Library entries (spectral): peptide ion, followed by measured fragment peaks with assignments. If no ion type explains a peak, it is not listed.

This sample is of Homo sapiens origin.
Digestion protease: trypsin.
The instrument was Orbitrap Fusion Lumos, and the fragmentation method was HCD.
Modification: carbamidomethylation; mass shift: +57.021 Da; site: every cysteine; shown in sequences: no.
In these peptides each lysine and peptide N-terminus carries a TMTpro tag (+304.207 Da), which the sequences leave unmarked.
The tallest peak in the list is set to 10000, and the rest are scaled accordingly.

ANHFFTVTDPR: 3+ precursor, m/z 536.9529
(110.071; 1991) immonium H;
(120.081; 1664) immonium F;
(175.119; 1582) y(1);
(254.161; 267) y(2)-H2O;
(255.145; 548) y(2)-NH3;
(272.172; 10000) y(2);
(305.667; 198) b(3)-NH3(2+);
(314.180; 3416) b(3)(2+);
(376.252; 381) b(1);
(387.715; 1339) b(4)(2+);
(461.249; 474) b(5)(2+);
(462.299; 186) a(2);
(490.294; 2793) b(2);
(502.767; 1170) b(6)-H2O(2+);
(511.773; 213) b(6)(2+);
(599.358; 481) a(3);
(610.326; 230) b(3)-NH3;
(627.353; 1769) b(3);
(688.361; 313) y(6);
(774.421; 196) b(4);
(835.429; 378) y(7)
Probability: 0.99

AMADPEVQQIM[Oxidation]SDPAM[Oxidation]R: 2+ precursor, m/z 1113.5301
(175.119; 814) y(1);
(305.214; 527) tag ion;
(348.257; 513) a(1);
(376.252; 2410) b(1);
(426.246; 9214) y(4)-CH4SO;
(473.217; 258) y(4)-NH3;
(479.298; 234) a(2);
(490.244; 5439) y(4);
(507.292; 1586) b(2);
(578.330; 1354) b(3);
(693.357; 10000) b(4);
(775.341; 247) y(7)-CH4SO;
(919.452; 945) b(6);
(990.525; 232) a(7);
(1018.521; 999) b(7);
(1081.533; 1245) precursor-CH4SO(2+);
(1144.542; 238) y(10)-CH4SO;
(1145.548; 281) y(10)-CH4SO M+1;
(1146.577; 653) b(8);
(1274.639; 776) b(9);
(1359.727; 446) a(10);
(1360.729; 499) a(10) M+1;
(1387.719; 516) b(10);
(1388.721; 704) b(10) M+1;
(1469.706; 2612) y(13)-CH4SO;
(1470.708; 4194) y(13)-CH4SO M+1;
(1533.704; 588) y(13);
(1672.817; 808) b(13)-CH4SO;
(1673.820; 1554) b(13)-CH4SO M+1;
(1736.817; 340) b(13)
Probability: 0.99

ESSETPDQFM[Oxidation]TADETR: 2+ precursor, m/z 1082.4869
(175.119; 505) y(1);
(276.166; 823) y(2);
(405.209; 1382) y(3);
(434.257; 1217) b(1);
(591.271; 396) y(5);
(737.363; 598) b(4);
(838.412; 1509) b(5);
(1032.476; 290) b(7)-H2O;
(1050.487; 10000) b(7);
(1073.479; 556) precursor-H2O(2+);
(1114.480; 632) y(9);
(1178.552; 365) b(8);
(1262.565; 732) y(11)-CH4SO;
(1297.628; 404) a(9);
(1325.619; 351) b(9);
(1326.558; 493) y(11);
(1363.610; 491) y(12)-CH4SO;
(1666.711; 562) y(15)-CH4SO
Probability: 0.99

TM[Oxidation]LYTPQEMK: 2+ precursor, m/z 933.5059
(305.214; 1104) tag ion;
(355.161; 367) PQE internal;
(378.268; 394) a(1);
(406.262; 1484) b(1);
(451.320; 2257) y(1);
(489.300; 814) b(2)-CH4SO;
(553.298; 995) b(2);
(582.360; 1810) y(2);
(602.383; 1250) b(3)-CH4SO;
(638.387; 409) a(3);
(666.382; 1038) b(3);
(711.403; 1064) y(3);
(765.446; 2184) b(4)-CH4SO;
(801.450; 361) a(4);
(829.445; 1989) b(4);
(866.493; 2795) b(5)-CH4SO;
(901.505; 10000) precursor-CH4SO(2+);
(912.482; 373) b(5)-H2O;
(918.502; 463) y(5)-H2O;
(930.492; 2605) b(5);
(936.514; 9263) y(5);
(1037.562; 3057) y(6);
(1091.605; 445) b(7)-CH4SO;
(1200.623; 1357) y(7);
(1220.649; 760) b(8)-CH4SO;
(1284.648; 397) b(8);
(1313.703; 372) y(8);
(1351.688; 683) b(9)-CH4SO;
(1396.746; 720) y(9)-CH4SO;
(1415.688; 332) b(9)
Probability: 0.99

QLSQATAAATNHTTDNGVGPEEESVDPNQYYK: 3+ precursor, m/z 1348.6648
(305.214; 712) tag ion;
(433.273; 2345) b(1);
(451.320; 2801) y(1);
(546.356; 616) b(2);
(614.383; 2607) y(2);
(633.389; 624) b(3);
(761.448; 861) b(4);
(777.446; 2072) y(3);
(800.423; 1283) b(13)(2+);
(832.485; 1326) b(5);
(905.507; 637) y(4);
(908.461; 627) b(15)(2+);
(933.533; 1253) b(6);
(965.480; 587) b(16)(2+);
(965.981; 902) b(16)(2+) M+1;
(993.990; 863) b(17)(2+);
(1004.569; 1191) b(7);
(1043.521; 554) b(18)(2+);
(1063.527; 549) b(19)-NH3(2+);
(1072.040; 831) b(19)(2+);
(1075.603; 1065) b(8);
(1116.600; 10000) y(6);
(1146.641; 1409) b(9);
(1231.627; 1953) y(7);
(1361.735; 996) b(11);
(1417.731; 764) y(9);
(1456.184; 997) b(26)-NH3(2+);
(1958.919; 578) y(14);
(1959.928; 1174) y(14) M+1
Probability: 0.99